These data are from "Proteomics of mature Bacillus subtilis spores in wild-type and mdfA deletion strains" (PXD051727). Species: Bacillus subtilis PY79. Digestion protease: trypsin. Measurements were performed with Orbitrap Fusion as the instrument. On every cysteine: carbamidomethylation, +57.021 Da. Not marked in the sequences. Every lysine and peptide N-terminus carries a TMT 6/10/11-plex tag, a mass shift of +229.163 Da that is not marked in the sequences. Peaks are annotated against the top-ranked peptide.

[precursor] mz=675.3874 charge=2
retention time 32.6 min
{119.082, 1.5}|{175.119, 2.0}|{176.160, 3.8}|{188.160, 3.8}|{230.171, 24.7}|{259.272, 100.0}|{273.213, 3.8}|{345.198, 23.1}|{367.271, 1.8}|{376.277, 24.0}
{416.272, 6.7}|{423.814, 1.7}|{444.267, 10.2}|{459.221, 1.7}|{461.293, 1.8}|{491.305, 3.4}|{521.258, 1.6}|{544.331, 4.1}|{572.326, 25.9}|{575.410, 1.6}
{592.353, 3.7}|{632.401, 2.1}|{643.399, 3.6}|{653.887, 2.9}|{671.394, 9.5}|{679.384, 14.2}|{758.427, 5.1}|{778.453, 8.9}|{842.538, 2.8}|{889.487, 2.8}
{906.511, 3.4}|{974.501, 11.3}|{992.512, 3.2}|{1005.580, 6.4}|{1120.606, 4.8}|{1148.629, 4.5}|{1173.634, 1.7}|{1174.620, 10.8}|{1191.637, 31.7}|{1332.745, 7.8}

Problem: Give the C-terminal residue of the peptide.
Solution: Lysine (K)

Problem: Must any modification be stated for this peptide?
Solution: No, there is none to report.

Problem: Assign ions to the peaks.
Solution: y1 at 376.277 | y2 at 491.305 | y3 at 592.353 | y4 at 679.384 | y5 at 778.453 | y6 at 906.511 | y7 at 1005.580 | b1 at 345.198 | b2 at 444.267 | b3 at 572.326 | b4 at 671.394 | b5 at 758.427 | b7 at 974.501 | y6-NH3 at 889.487 | a2 at 416.272 | a3 at 544.331 | a4 at 643.399 | cleaved tag at 230.171

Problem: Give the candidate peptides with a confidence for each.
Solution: DVQVSTDK
Match confidence: high, 99%

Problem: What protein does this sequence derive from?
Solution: Sporulation cortex protein CoxA (coxA, P94446), residues 179 to 186.

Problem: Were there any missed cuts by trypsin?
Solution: Count: 0.

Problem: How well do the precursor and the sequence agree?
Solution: The calculated value is m/z 675.3875, and the resulting error is -0.1 ppm.